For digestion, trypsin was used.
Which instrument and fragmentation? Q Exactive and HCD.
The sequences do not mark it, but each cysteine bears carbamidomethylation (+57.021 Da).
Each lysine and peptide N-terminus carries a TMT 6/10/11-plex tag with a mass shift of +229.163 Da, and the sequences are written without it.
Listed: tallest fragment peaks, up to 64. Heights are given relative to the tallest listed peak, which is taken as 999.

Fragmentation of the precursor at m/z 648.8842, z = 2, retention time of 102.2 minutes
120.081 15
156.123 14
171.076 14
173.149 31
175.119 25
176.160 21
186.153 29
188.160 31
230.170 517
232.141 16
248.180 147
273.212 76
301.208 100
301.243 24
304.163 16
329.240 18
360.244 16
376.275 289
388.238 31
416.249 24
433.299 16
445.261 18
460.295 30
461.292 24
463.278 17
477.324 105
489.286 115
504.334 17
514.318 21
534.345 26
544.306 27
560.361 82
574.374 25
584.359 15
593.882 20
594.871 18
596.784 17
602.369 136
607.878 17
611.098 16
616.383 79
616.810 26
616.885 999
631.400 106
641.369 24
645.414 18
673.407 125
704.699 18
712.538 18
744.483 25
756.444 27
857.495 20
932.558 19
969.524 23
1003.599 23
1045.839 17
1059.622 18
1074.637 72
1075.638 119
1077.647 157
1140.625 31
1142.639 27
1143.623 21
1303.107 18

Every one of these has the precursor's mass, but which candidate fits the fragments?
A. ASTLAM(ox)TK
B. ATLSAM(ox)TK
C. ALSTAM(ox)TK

A = ASTLAM(ox)TK.

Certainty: 0.99
Ion assignments:
| m/z | ion |
|---|---|
| 616.89 | precursor-CH4SO++ |
| 230.17 | intact tag |
| 376.28 | y(1) |
| 602.37 | b(4) |
| 673.41 | b(5) |
| 489.29 | b(3) |
| 631.40 | y(4)-CH4SO |
| 477.32 | y(2) |
| 301.21 | b(1) |
| 560.36 | y(3)-CH4SO |
| 273.21 | a(1) |
| 388.24 | b(2) |
| 460.30 | y(2)-NH3 |
| 756.44 | b(6)-CH4SO |
| 744.48 | y(5)-CH4SO |
| 574.37 | a(4) |
| 461.29 | a(3) |
| 857.50 | b(7)-CH4SO |
| 932.56 | y(7)-CH4SO |
| 645.41 | a(5) |
| 360.24 | a(2) |
| 584.36 | b(4)-H2O |